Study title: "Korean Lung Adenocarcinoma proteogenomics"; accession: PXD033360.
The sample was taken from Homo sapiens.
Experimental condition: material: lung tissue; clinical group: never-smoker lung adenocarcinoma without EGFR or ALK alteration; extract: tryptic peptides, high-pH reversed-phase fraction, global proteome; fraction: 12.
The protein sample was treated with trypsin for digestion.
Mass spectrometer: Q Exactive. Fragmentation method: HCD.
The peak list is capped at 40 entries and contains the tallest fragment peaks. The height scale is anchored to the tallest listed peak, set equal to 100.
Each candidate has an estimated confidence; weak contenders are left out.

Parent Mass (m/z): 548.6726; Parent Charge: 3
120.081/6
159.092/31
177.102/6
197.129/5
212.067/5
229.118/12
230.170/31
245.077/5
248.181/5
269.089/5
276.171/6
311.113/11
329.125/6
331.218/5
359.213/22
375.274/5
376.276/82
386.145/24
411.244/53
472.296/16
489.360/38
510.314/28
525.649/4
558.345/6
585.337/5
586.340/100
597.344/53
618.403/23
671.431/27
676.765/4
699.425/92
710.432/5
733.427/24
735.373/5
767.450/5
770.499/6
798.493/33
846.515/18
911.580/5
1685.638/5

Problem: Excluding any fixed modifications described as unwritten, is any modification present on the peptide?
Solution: Yes: a TMT 6/10/11-plex tag on the N-terminus and a TMT 6/10/11-plex tag on K10.

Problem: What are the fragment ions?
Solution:
- y1+, 376.28
- y2+, 489.36
- y3+, 618.40
- y4+, 733.43
- y5+, 846.52
- b1+, 359.21
- b2+, 472.30
- b3+, 586.34
- b4+, 699.43
- b5+, 798.49
- b6+, 911.58
- a1+, 331.22
- a3+, 558.35
- a4+, 671.43
- a5+, 770.50
- internal-LD, 229.12
- internal-DE, 245.08
- tag ion, 230.17

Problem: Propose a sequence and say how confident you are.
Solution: (+229.16)-ELNLVLDEIK(+229.16), probability 0.99

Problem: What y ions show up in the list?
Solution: y1, y2, y3, y4 and y5.

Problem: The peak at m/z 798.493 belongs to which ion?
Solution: The peak at m/z 798.493 is assigned to b5+, which represents the first 5 residues (ELNLV), charge 1+.

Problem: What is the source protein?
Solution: Alpha-1,3-mannosyl-glycoprotein 4-beta-N-acetylglucosaminyltransferase B (MGAT4B, Q9UQ53), residues 63 to 72.